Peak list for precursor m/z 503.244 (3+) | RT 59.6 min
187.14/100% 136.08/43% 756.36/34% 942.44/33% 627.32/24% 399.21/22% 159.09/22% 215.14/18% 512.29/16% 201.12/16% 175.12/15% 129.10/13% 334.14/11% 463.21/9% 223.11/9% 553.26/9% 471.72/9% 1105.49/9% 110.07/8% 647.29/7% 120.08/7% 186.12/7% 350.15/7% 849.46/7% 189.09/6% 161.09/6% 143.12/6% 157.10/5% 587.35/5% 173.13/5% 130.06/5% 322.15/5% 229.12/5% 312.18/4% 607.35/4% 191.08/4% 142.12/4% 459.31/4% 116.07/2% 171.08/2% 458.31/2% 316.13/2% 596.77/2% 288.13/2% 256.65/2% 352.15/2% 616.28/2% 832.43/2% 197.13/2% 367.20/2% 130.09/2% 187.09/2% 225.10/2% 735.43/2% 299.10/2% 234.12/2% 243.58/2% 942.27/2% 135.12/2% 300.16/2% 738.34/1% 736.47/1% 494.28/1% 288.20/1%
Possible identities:
1. TLTSYWEDISHR	99%
Formula: C67H98N18O22
Monoisotopic mass: 1506.7103 Da
Protein: Myoferlin (MYOF, Q9NZM1)
Position in protein: 642-653
Organism: Homo sapiens
Fragment matches: 110.07 immonium H, 136.08 immonium Y, 159.09 immonium W, 161.09 internal-TS-CO, 171.08 internal-TS-H2O, 173.13 internal-IS-CO, 175.12 y1, 187.14 a2, 189.09 internal-TS, 197.13 b2-H2O, 201.12 internal-IS, 215.14 b2, 225.10 internal-SH, 229.12 internal-DI, 256.65 y4++, 288.13 internal-WE-CO, 312.18 y2, 316.13 internal-WE, 322.15 internal-YW-CO, 334.14 internal-TSY-H2O, 350.15 internal-YW, 352.15 internal-TSY, 399.21 y3, 463.21 y7-NH3++, 471.72 y7++, 494.28 y4-H2O, 512.29 y4, 553.26 y8++, 596.77 y9++, 627.32 y5, 647.29 y10++, 738.34 y6-H2O, 756.36 y6, 942.44 y7, 1105.49 y8

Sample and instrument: This one is from Homo sapiens. Sample details: strain: HCA2-hTert; material: primary fibroblasts; genotype: ATG7 knockout; treatment: heavy SILAC labeling (13C6 Arg, 13C6 Lys); time: 6 days of labeling; medium: SILAC MEM with 15% dialyzed FBS; setting: confluent quiescent culture. MS/MS fragmentation: HCD.